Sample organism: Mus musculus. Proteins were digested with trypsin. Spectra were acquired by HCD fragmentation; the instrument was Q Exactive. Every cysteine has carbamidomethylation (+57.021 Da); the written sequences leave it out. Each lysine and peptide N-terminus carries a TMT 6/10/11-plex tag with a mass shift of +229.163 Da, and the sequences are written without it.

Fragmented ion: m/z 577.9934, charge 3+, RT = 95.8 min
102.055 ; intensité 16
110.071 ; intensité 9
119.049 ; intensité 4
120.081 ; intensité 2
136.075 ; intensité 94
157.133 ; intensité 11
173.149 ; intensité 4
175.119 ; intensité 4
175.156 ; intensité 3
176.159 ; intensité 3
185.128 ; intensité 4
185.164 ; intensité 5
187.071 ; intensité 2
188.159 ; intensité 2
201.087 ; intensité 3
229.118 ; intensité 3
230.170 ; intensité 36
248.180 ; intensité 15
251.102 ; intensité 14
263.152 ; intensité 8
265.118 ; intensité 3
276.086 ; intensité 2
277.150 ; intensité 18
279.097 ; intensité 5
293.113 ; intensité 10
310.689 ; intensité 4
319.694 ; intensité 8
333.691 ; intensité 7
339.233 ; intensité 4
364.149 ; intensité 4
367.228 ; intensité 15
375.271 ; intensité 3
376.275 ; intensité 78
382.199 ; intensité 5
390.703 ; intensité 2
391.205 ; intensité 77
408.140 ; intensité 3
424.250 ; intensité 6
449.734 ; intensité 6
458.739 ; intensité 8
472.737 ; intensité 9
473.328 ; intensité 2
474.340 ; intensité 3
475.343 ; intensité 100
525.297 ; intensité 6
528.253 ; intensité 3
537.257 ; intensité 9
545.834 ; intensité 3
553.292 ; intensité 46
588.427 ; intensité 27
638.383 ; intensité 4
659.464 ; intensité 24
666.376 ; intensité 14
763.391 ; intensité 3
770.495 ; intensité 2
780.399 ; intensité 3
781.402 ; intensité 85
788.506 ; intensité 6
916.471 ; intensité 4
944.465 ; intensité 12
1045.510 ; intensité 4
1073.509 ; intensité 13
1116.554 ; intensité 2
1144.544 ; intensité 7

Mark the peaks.
376.275	y1 +K
475.343	y2 +V
588.427	y3 +I
659.464	y4 +A
788.506	y5 +E
367.228	b1 +H
424.250	b2 +G
553.292	b3 +E
277.150	b3 2+
666.376	b4 +I
333.691	b4 2+
781.402	b5 +D
391.205	b5 2+
944.465	b6 +Y
472.737	b6 2+
1073.509	b7 +E
537.257	b7 2+
1144.544	b8 +A
770.495	y5-H2O
763.391	b5-H2O
382.199	b5-H2O 2+
528.253	b7-H2O 2+
339.233	a1
525.297	a3
638.383	a4
916.471	a6
1045.510	a7
1116.554	a8
157.133	int. AI-CO
185.128	int. AI
187.071	int. GE
201.087	int. EA
229.118	int. ID
251.102	int. DY-CO
265.118	int. YE-CO
279.097	int. DY
293.113	int. YE
364.149	int. YEA
408.140	int. DYE
102.055	Imm-E
110.071	Imm-H
136.075	Imm-Y
230.170	whole tag

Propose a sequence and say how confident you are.
HGEIDYEAIVK (confidence 99%)

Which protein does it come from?
26S proteasome regulatory subunit 10B (Psmc6, P62334), residues 323 to 333.